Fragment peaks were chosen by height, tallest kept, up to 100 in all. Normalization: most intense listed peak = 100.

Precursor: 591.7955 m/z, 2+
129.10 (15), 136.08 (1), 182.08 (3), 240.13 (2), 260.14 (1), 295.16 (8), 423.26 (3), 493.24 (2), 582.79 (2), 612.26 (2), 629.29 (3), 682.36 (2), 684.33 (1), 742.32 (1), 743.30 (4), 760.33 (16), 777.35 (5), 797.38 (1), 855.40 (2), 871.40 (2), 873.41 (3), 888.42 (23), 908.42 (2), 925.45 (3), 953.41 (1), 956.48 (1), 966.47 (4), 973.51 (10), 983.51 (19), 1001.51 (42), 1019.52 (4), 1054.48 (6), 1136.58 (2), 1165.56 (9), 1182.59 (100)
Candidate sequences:
* KEQDQMKLY 99%
Modifications: none
Molecular formula: C51H83N13O17S
Monoisotopic mass: 1181.5751 Da
Intensity explained: 45%
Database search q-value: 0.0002
From protein: Centrosomal protein CEP57L1 (CEP57L1, Q8IYX8)
Interpreted peaks: imm(Y) at 136.08, y1 at 182.08, b2-18 at 240.13, internal-MK at 260.14, y2 at 295.16, y3 at 423.26, parent-18^2 at 582.79, b5-17 at 612.26, b5 at 629.29, y5 at 682.36, b6-18 at 742.32, b6-17 at 743.30, b6 at 760.33, y6 at 797.38, b7-17 at 871.40, b7 at 888.42, y7-17 at 908.42, y7 at 925.45, a8 at 973.51, b8 at 1001.51, y8 at 1054.48

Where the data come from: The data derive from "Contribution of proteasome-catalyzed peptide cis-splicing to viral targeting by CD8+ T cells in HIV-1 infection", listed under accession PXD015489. Sample organism: Homo sapiens. Experimental condition: strain: C8166; material: T cell line cells; treatment: uninfected; extract: HLA class I-bound peptides (W6/32 immunoprecipitation). Prep note: protease digestion skipped. Acquisition instrument: Orbitrap Fusion Lumos.